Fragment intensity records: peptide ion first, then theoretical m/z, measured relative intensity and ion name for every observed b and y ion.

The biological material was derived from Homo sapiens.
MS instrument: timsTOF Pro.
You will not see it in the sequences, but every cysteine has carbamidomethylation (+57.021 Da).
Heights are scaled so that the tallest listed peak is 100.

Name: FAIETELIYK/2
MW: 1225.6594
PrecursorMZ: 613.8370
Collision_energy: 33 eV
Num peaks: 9
310.176 100 y2
423.260 31 y3
461.239 29 b4
536.344 55 y4
665.387 59 y5
766.435 35 y6
895.477 29 y7
917.498 35 b8
1008.561 52 y8

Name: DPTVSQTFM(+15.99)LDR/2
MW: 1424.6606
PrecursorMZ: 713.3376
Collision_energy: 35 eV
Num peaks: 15
314.135 72 b3
403.230 61 y3
413.203 20 b4
500.235 50 b5
550.265 75 y4
628.294 9 b6
697.334 71 y5
729.341 38 b7
798.381 9 y6
876.410 44 b8
926.440 58 y7
1013.472 100 y8
1023.445 10 b9
1112.541 41 y9
1213.588 46 y10

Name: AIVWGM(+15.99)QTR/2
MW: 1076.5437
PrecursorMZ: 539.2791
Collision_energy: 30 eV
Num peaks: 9
404.225 27 y3
470.276 51 b4
527.298 33 b5
551.261 23 y4
608.282 85 y5
794.361 100 y6
802.392 32 b7
893.430 27 y7
903.439 17 b8

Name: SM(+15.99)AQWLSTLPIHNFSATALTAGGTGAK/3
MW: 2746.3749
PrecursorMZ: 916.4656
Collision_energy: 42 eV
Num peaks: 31
235.075 70 b2
331.677 85 y8^2
434.170 55 b4
474.261 45 y11^2
490.262 25 y6
561.299 43 y7
620.250 18 b5
662.347 18 y8
733.334 40 b6
752.381 40 y16^2
775.431 100 y9
820.366 19 b7
846.468 45 y10
857.450 57 y18^2
900.941 51 b16^2
913.992 36 y19^2
921.413 8 b8
947.516 66 y11
964.515 45 y20^2
986.983 21 b18^2
1008.031 88 y21^2
1018.553 45 y12
1064.573 74 y22^2
1105.585 33 y13
1157.613 83 y23^2
1158.078 19 b22^2
1221.642 62 y24^2
1252.653 10 y14
1257.161 28 y25^2
1366.696 21 y15
1503.755 42 y16

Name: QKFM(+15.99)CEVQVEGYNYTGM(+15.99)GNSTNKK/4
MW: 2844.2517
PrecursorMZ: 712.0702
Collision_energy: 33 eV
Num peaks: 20
275.208 48 y2
420.673 20 b6^2
470.207 87 b7^2
476.729 85 y9^2
527.253 100 y10^2
534.236 33 b8^2
577.330 10 y5
648.292 61 b10^2
711.295 10 b5
747.338 92 y13^2
748.395 64 y7
775.849 45 y14^2
840.338 42 b6
840.370 57 y15^2
889.904 62 y16^2
939.406 69 b7
952.452 58 y9
1053.499 30 y10
1067.465 26 b8
1493.669 26 y13